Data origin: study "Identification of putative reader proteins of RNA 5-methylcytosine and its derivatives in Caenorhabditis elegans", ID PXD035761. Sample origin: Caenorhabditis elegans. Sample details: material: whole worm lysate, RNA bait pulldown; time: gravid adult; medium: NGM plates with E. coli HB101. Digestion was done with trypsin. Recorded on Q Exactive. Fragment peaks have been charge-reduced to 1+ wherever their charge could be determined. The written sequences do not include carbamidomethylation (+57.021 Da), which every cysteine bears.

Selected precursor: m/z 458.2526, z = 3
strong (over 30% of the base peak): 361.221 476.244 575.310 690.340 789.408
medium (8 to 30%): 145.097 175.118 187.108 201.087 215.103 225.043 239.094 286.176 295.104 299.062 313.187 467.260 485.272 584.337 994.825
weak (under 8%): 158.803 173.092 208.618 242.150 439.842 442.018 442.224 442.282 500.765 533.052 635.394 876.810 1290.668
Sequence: TALQAVVDVDSVR
ID confidence: secure
Could also be: none close
Mods: none
Elemental formula: C58H101N17O21
Monoisotopic mass: 1371.7358 Da
Observed mass: 1371.736 Da
Marked peaks:
m/z 145.097: a2
m/z 173.092: b2
m/z 175.118: y1
m/z 187.108: internal SV
m/z 215.103: internal VD
m/z 242.150: internal LQ
m/z 286.176: b3
m/z 313.187: internal ALQ
m/z 361.221: y3
m/z 467.260: b5-H2O
m/z 476.244: y4
m/z 485.272: b5
m/z 575.310: y5
m/z 584.337: b6
m/z 690.340: y6
m/z 789.408: y7